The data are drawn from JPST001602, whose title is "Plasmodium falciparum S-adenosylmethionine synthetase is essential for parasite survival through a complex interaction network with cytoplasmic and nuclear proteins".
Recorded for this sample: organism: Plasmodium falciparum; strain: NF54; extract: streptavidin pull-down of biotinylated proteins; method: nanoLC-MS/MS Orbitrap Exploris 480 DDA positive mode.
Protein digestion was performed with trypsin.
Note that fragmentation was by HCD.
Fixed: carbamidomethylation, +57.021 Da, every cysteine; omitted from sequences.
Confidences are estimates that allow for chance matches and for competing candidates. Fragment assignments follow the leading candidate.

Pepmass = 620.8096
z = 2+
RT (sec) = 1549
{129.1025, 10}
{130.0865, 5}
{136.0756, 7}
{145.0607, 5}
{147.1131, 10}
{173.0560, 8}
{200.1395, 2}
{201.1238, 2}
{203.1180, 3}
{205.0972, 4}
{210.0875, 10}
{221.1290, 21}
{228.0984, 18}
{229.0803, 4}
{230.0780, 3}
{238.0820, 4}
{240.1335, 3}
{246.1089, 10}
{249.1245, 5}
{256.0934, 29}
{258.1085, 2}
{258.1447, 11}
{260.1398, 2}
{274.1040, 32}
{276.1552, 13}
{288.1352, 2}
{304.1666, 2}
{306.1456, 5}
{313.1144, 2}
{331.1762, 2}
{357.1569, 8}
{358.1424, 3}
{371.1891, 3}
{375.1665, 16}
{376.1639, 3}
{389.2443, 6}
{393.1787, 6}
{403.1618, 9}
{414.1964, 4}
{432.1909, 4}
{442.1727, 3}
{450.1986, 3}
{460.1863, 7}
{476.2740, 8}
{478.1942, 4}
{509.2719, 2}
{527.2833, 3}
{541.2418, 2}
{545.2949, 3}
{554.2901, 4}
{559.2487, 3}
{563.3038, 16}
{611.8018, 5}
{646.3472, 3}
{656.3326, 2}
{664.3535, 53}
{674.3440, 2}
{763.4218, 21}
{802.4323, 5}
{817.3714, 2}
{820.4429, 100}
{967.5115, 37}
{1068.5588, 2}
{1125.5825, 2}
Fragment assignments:
  129.1025 y1-H2O
  130.0865 y1-NH3
  145.0607 a2
  147.1131 y1
  173.0560 b2
  201.1238 internal VT
  205.0972 internal FG
  221.1290 internal TF-CO
  246.1089 a3
  249.1245 internal TF
  256.0934 b3-H2O
  258.1447 y2-H2O
  274.1040 b3
  276.1552 y2
  288.1352 internal GTF-H2O
  304.1666 internal FGV
  306.1456 internal GTF
  389.2443 y3
  403.1618 b4-H2O
  450.1986 a5
  460.1863 b5-H2O
  476.2740 y4
  478.1942 b5
  545.2949 y5-H2O
  554.2901 y11-H2O^2
  559.2487 b6-H2O
  563.3038 y5
  611.8018 precursor-H2O^2
  646.3472 y6-H2O
  664.3535 y6
  763.4218 y7
  802.4323 y8-H2O
  820.4429 y8
  967.5115 y9
  1068.5588 y10
  1125.5825 y11
Ranking:
1. N(deam)GTFGVTSSIEK (0.99)
Mods: deamidation on N1
Formula: C53H85N13O21
Calculated mass: 1239.5983 Da